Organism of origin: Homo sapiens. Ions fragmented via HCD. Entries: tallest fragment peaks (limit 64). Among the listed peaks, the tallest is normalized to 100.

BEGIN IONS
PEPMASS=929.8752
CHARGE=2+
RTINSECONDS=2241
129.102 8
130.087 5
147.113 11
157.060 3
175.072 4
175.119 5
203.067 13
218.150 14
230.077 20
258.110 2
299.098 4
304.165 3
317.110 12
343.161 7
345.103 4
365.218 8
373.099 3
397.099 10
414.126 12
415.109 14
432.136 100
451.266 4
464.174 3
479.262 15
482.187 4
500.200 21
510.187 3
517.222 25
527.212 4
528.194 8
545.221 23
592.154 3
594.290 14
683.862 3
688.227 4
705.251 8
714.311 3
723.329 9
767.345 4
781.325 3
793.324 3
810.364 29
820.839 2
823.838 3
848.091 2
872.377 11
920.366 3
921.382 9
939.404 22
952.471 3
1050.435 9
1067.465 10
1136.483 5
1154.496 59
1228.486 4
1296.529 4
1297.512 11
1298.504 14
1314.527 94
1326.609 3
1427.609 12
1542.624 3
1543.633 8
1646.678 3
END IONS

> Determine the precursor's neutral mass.
A neutral mass of 1857.736 Da follows from (m/z − 1.00728) × 2.

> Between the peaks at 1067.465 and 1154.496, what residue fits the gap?
The difference is 87.031, which corresponds to serine (S), residue mass 87.032.

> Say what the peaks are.
ion	m/z
y1	147.113
y2	218.150
y3	365.218
y4	479.262
y5	594.290
y6	723.329
y7	810.364
y8	939.404
y9	1067.465
y10	1154.496
y11	1314.527
y12	1427.609
y12^2	714.311
b2	203.067
b3	317.110
b4	432.136
b5	545.221
b6	705.251
y1-H2O	129.102
y1-NH3	130.087
y9-NH3	1050.435
y10-H2O	1136.483
y11-H2O	1296.529
y11-NH3	1297.512
b3-H2O	299.098
b4-H2O	414.126
b4-NH3	415.109
b5-H2O	527.212
b5-NH3	528.194
b6-NH3	688.227
a2	175.072
a5	517.222
int DN	230.077
int QE	258.110
int NDI	343.161
int DND	345.103

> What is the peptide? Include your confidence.
SDNDIC[Carbamidomethyl]SQESEDNFAK
How sure: very high

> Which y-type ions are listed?
y1, y2, y3, y4, y5, y6, y7, y8, y9, y10, y11 and y12.